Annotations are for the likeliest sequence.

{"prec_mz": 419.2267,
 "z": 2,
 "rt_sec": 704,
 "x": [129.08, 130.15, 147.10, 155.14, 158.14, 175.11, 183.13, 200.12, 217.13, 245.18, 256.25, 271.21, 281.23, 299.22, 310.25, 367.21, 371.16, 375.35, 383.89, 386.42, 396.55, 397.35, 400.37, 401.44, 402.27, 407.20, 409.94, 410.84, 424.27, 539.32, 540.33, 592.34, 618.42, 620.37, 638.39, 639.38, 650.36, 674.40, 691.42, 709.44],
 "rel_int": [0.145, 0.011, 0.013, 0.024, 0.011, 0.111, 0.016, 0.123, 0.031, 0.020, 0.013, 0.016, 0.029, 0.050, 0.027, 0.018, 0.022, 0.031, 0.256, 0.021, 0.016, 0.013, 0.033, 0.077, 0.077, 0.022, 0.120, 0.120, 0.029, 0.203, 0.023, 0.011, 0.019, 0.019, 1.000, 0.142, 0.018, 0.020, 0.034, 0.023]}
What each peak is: 310.25 [y2] | 424.27 [y3] | 539.32 [y4] | 638.39 [y5] | 383.89 [y6^2] | 200.12 [b2] | 299.22 [b3] | 691.42 [b6] | 129.08 [y1-H2O] | 407.20 [y3-NH3] | 281.23 [b3-H2O] | 674.40 [b6-NH3] | 540.33 [y4 13C] | 639.38 [y5 13C]
Proposed peptide: AKVDNYK
Confidence in the match: 99%
Elemental formula: C37H60N10O12
Monoisotopic mass: 836.4392 Da
Share of listed intensity explained: 70%
Bonds covered: 6 of 6
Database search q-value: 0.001
From protein: Phosphoenolpyruvate carboxykinase (ATP) (pckA, A0A1M6AEM9)
Residues the ladder does not order: none

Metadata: Conditions of this sample: medium: YCFA medium. Enzyme: trypsin. Fragmentation was done with CID. Fragment tolerance: 0.5 m/z.